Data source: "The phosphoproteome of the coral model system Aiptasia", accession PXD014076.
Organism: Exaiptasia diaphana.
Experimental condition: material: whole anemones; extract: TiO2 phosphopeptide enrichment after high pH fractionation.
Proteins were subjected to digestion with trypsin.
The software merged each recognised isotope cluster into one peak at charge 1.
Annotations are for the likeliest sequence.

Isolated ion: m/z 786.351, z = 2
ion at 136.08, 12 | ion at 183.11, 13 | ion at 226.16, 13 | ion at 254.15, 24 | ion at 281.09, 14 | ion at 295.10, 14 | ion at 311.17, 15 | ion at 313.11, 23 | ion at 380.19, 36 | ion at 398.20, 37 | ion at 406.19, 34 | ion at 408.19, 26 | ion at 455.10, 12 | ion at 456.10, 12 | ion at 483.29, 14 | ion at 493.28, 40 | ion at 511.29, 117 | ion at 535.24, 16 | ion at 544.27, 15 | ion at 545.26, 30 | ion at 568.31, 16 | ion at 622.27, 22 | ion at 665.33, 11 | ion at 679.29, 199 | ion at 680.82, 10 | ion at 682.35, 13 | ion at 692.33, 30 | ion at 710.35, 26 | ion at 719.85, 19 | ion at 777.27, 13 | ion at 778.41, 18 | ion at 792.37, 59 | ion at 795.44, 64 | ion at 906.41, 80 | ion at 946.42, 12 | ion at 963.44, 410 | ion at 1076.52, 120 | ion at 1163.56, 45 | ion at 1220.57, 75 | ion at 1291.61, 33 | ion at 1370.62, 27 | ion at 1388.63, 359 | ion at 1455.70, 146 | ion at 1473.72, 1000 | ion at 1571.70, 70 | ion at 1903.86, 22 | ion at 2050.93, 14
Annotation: 406.19 = y(4), 535.24 = y(5), 622.27 = y(6), 679.29 = y(7), 792.37 = y(8), 906.41 = y(9), 963.44 = y(10), 1076.52 = y(11), 1163.56 = y(12), 1220.57 = y(13), 1291.61 = y(14), 281.09 = b(2), 680.82 = y(15)-H3PO4++, 183.11 = b(2)-H3PO4, 254.15 = b(3)-H3PO4, 311.17 = b(4)-H3PO4, 398.20 = b(5)-H3PO4, 511.29 = b(6)-H3PO4, 568.31 = b(7)-H3PO4, 682.35 = b(8)-H3PO4, 795.44 = b(9)-H3PO4, 1571.70 = precursor
Top candidate: LS(+79.97)AGSIGNIGSEGSDK, high, 99%
PTMs: phosphorylation on S2; Elemental formula: C60H103N18O29P; Calculated monoisotopic mass: 1570.6876 Da; Backbone bonds with an ion: 11 of 15; Precursor neutral mass: 1570.687 Da